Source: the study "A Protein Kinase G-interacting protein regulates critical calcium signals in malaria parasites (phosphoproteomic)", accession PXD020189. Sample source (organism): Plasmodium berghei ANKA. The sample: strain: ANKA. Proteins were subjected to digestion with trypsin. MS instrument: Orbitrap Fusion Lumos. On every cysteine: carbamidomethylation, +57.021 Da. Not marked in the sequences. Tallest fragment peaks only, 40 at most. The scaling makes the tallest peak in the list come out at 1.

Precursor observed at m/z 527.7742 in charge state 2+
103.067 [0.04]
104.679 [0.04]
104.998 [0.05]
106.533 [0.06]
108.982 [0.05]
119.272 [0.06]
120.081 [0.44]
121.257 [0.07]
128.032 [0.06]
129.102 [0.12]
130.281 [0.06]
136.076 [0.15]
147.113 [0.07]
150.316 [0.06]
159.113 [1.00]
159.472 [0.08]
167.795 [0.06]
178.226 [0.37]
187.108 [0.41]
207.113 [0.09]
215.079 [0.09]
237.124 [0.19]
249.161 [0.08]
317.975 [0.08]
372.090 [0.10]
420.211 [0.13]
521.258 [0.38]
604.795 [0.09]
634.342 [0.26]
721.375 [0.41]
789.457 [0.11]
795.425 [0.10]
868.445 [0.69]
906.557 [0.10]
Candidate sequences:
#1 SVFSITSGEK - near certain, 99%
Formula: C46H75N11O17; Cleavages seen: 6 of 9; Order not fixed by the main ion series: S1-V2, S7-E9
Annotation: 159.113 a2, 868.445 y8, 120.081 immonium F, 721.375 y7, 187.108 b2, 521.258 y5, 634.342 y6, 420.211 y4, 129.102 y1-18, 147.113 y1